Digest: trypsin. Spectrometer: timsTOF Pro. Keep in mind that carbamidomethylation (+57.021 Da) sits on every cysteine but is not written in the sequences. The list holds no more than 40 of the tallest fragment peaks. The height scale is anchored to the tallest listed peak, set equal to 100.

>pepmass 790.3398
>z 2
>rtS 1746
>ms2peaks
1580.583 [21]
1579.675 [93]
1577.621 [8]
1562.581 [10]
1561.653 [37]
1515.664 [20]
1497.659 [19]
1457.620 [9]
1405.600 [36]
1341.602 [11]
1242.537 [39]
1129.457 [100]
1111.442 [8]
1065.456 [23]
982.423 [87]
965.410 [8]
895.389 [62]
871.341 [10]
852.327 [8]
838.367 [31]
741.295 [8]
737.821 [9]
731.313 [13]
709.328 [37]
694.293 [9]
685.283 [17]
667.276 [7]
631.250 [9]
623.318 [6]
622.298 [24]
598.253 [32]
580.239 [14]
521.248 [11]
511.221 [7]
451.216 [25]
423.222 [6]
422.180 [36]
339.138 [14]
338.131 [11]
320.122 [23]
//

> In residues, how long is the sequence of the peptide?
Peptide length = 14 residues.

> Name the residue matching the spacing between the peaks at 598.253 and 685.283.
Observed difference: 87.030. Matching residue: serine (S). Residue mass: 87.032.

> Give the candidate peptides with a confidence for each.
SSYLM(ox)SGESTVSCR (confidence 0.99)

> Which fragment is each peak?
mz,ion
320.122,b3-18
338.131,b3
422.180,y3
423.222,a4
451.216,b4
511.221,int. SYLM(ox)
521.248,y4
580.239,b5-18
598.253,b5
622.298,y5
667.276,b6-18
685.283,b6
694.293,y12-18^2+
709.328,y6
737.821,y13-18^2+
838.367,y7
871.341,b8
895.389,y8
982.423,y9
1065.456,y10-64
1111.442,y10-18
1129.457,y10
1242.537,y11
1341.602,y12-64
1405.600,y12
1579.675,precursor

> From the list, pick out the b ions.
b3, b4, b5, b6 and b8.

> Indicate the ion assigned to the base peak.
That's y10 at m/z 1129.457, in other words the last 10 residues (MSGESTVSCR), charge 1+.

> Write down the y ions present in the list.
y3, y4, y5, y6, y7, y8, y9, y10, y11 and y12.

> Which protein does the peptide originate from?
Complement factor H like 1 (A0A8C1M306, Cyprinus carpio), residues 647 to 660; it is shared, with other genes numbering 9.